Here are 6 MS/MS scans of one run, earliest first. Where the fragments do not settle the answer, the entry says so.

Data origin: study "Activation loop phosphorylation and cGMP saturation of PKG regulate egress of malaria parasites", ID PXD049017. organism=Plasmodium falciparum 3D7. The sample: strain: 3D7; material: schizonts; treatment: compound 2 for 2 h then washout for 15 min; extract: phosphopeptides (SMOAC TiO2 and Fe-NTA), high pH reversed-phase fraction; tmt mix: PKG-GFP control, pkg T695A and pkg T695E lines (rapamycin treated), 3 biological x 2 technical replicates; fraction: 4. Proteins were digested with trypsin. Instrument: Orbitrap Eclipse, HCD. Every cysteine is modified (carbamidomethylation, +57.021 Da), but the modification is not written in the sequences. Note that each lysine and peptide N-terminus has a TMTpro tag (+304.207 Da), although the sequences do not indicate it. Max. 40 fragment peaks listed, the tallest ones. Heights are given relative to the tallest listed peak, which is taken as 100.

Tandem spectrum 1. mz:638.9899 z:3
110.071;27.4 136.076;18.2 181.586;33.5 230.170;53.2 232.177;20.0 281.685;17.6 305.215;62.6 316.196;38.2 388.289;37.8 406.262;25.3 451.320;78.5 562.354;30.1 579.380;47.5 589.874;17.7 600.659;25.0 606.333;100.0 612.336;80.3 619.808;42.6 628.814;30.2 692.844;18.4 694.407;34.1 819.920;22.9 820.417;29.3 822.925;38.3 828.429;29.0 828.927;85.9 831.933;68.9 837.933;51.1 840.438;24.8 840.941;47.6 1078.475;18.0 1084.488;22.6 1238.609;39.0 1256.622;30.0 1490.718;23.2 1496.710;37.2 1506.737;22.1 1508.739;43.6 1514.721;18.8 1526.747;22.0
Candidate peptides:
1. TRS(+79.97)YNNTDQK [good, 90%]
2. TRSYNNT(+79.97)DQK [speculative, 5%]
Too few site-determining ions to place the modification firmly.
Labelled peaks, taking the likeliest candidate: y1 (451.320); y2 (579.380); y3 (694.407); b1 (406.262); b2++ (281.685); b3-H3PO4++ (316.196); b8-H3PO4 (1238.609); b8-H3PO4++ (619.808); precursor-H3PO4+++ (606.333); Imm-Y (136.076); tag ion (305.215)

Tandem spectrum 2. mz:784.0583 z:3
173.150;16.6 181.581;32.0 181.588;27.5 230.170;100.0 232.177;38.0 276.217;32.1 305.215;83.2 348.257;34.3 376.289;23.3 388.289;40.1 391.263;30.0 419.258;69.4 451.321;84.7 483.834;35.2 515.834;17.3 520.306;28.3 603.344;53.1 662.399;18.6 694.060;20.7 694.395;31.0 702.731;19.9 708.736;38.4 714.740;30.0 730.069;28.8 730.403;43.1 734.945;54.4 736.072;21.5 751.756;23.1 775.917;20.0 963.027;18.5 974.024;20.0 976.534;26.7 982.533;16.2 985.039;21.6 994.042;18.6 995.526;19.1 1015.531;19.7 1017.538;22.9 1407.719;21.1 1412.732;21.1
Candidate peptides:
1. NTT(+79.97)M(+15.99)DQNDM(+15.99)KK [firm, 98%]
Labelled peaks: y1 (451.321); y3++ (515.834); y6++ (694.395); b1 (419.258); b2 (520.306); y3-CH4SO++ (483.834); y6-CH4SO++ (662.399); b3-H3PO4 (603.344); a1 (391.263); tag ion (305.215)

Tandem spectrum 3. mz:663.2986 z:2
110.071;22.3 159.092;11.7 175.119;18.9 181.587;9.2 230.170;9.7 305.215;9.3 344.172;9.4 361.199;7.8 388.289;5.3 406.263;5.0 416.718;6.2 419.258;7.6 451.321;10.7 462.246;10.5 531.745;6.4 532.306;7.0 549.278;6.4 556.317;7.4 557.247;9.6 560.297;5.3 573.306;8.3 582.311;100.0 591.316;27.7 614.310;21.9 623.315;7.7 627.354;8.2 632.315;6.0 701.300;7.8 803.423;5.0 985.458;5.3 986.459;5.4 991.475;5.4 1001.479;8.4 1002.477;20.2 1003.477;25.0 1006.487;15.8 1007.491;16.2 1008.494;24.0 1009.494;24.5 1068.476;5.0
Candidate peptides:
1. TGS(+79.97)M(+15.99)STWR [good, 95%]
Labelled peaks: y1 (175.119); y2 (361.199); y3 (462.246); y4 (549.278); b1 (406.263); y2-NH3 (344.172); y5-CH4SO (632.315); b3-H3PO4 (532.306); precursor-H3PO4++ (614.310); Imm-W (159.092); tag ion (305.215)

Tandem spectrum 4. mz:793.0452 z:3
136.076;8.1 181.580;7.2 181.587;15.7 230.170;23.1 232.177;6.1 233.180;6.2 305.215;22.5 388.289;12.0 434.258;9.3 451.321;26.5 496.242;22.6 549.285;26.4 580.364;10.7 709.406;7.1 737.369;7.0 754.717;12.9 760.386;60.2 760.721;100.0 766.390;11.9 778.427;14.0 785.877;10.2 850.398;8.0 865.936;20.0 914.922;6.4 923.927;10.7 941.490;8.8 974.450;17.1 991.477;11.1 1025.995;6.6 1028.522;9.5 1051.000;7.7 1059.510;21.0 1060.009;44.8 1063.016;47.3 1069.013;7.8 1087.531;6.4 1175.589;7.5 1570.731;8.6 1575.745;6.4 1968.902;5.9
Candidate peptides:
1. EDGNRDIFSYS(+79.97)EEK [good, 95%]
Labelled peaks: y1 (451.321); y2 (580.364); y3 (709.406); y12++ (914.922); b1 (434.258); b2 (549.285); b6 (991.477); b6++ (496.242); y4-H3PO4 (778.427); y5-H3PO4 (941.490); y6-H3PO4 (1028.522); y7-H3PO4 (1175.589); y12-H3PO4++ (865.936); b6-NH3 (974.450); b7-NH3 (1087.531); b11-H3PO4++ (785.877); b12-H3PO4++ (850.398); precursor-H3PO4+++ (760.386); Imm-Y (136.076); tag ion (305.215); precursor-H3PO4+++ isotope (760.721)

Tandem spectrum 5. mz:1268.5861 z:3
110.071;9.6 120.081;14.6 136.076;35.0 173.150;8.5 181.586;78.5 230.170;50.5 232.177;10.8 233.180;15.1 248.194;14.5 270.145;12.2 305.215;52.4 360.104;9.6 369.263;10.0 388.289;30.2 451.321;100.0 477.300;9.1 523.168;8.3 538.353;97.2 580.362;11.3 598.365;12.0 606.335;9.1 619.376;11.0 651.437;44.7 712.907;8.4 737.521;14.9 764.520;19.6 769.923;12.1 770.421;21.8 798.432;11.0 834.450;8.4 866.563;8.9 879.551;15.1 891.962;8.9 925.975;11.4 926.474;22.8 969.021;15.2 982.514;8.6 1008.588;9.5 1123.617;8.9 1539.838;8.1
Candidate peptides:
1. KESLENNDGADS(+79.97)ICS(+79.97)EYDEDILSK [fair, 70%]
2. KESLENNDGADS(+79.97)ICSEY(+79.97)DEDILSK [speculative, 30%]
Too few site-determining ions to place the modification firmly.
Labelled peaks, taking the likeliest candidate: y1 (451.321); y2 (538.353); y3 (651.437); y4 (764.520); y5 (879.551); y6 (1008.588); y7 (1123.617); b1 (737.521); b1++ (369.263); b2 (866.563); b3++ (477.300); b5++ (598.365); b8++ (769.923); b9++ (798.432); b12-H3PO4++ (925.975); b13-H3PO4++ (982.514); int DED (360.104); int YDED (523.168); Imm-Y (136.076); tag ion (305.215); b8++ isotope (770.421); b12-H3PO4++ isotope (926.474)

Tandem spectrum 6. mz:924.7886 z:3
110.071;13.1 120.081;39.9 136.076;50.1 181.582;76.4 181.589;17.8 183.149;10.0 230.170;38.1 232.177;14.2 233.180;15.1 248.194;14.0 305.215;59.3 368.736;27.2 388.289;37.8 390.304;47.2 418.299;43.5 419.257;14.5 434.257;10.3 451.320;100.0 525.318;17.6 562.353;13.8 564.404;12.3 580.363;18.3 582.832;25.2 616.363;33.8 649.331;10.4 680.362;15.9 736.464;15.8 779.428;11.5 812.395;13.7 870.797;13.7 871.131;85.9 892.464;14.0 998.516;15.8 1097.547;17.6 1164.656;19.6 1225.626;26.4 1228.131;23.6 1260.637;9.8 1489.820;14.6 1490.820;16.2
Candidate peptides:
1. IM(+15.99)DY(+79.97)LSCPLDDVVDREK [tentative, 60%]
2. IM(+15.99)DYLS(+79.97)CPLDDVVDREK [tentative, 40%]
Too few site-determining ions to place the modification firmly.
Labelled peaks, taking the likeliest candidate: y1 (451.320); y2 (580.363); y3 (736.464); y3++ (368.736); y6++ (525.318); y7 (1164.656); y7++ (582.832); y10 (1489.820); b1 (418.299); b3 (680.362); y2-H2O (562.353); b3-CH4SO (616.363); a1 (390.304); Imm-Y (136.076); tag ion (305.215); y10 isotope (1490.820)